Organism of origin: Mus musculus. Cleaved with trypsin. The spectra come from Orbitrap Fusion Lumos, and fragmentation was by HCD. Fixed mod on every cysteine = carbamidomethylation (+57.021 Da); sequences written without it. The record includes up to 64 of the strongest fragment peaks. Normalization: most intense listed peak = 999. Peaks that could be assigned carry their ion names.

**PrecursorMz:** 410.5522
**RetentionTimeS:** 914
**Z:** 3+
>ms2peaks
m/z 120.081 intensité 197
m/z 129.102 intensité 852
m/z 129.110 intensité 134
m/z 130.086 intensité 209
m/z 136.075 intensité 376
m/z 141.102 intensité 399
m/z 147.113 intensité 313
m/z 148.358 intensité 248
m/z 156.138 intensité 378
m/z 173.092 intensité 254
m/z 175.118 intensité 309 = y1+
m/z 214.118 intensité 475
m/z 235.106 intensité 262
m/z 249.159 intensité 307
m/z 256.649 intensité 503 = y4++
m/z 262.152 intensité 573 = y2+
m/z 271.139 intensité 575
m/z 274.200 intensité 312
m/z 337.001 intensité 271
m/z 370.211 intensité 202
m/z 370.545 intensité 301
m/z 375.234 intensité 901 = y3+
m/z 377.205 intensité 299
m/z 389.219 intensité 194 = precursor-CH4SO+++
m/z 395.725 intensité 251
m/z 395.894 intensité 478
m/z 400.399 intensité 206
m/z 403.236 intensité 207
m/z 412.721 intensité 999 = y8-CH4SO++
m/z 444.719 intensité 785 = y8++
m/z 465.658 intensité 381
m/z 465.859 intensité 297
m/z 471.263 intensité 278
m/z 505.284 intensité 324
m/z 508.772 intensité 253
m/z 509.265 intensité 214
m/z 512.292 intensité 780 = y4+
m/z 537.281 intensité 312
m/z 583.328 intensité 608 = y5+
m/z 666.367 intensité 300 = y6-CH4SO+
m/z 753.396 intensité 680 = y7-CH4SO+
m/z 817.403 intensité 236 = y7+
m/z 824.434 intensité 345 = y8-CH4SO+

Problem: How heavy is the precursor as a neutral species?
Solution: Using (m/z − 1.00728) × 3, the mass is 1228.635 Da.

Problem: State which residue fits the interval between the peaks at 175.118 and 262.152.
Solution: Gap 87.034: serine (S), residue mass 87.032.

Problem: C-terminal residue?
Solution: Arginine, i.e. R.

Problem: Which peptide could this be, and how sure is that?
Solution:
#1 VK(gg)ASM(ox)AHISR, confident

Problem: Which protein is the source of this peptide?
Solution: Obscurin (Obscn, A2AAJ9), residues 8341 to 8350.

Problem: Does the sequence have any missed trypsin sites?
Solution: No.

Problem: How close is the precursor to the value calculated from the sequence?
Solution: Taking 410.5522 as the calculated m/z, the error equals +0.1 ppm.